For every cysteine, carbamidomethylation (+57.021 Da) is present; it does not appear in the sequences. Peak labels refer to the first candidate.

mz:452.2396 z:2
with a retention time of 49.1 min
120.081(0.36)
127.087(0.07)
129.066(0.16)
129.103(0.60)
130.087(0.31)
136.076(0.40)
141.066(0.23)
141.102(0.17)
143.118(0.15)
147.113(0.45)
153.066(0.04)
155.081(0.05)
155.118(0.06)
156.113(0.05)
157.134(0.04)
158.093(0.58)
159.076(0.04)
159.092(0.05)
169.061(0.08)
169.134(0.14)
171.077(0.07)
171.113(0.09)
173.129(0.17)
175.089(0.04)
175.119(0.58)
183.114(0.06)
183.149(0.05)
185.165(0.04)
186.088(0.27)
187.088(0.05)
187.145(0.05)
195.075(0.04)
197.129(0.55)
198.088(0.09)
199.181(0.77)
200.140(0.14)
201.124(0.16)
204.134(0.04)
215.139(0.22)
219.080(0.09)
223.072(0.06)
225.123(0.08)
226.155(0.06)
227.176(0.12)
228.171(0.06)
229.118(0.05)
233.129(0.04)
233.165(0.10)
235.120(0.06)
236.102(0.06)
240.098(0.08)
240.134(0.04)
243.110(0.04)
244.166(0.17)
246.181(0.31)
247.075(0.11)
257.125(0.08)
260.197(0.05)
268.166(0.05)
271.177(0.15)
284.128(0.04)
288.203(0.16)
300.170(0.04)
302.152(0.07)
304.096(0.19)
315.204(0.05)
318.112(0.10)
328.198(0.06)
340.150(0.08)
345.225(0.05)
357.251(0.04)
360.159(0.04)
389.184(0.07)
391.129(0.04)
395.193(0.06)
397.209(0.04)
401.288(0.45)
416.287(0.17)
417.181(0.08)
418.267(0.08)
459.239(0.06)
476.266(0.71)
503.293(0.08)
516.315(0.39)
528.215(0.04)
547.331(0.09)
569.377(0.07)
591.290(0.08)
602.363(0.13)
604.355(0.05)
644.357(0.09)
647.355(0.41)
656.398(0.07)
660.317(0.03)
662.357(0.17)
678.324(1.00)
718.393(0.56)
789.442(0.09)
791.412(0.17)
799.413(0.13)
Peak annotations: 175.119 y1, 288.203 y2, 401.288 y3, 516.315 y4, 647.355 y5, 718.393 y6, 186.088 b2, 257.125 b3, 271.177 y2-17, 169.061 b2-17, 240.098 b3-17, 158.093 a2, 318.112 int. AMD, 360.159 int. MDI
Interpretation: NAAMDILR
P(correct): 0.99
Lower-ranked matches: none
Monoisotopic mass: 902.4644 Da
Precursor mass error: +0.3 ppm
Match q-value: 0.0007
Measured neutral mass: 902.465 Da

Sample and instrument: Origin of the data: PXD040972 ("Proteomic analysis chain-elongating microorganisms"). Conditions of this sample: organism: Clostridium kluyveri-dominated enrichment culture; material: cell pellet; medium: mineral medium. Proteolytic enzyme: trypsin. These are HCD spectra acquired on Q Exactive.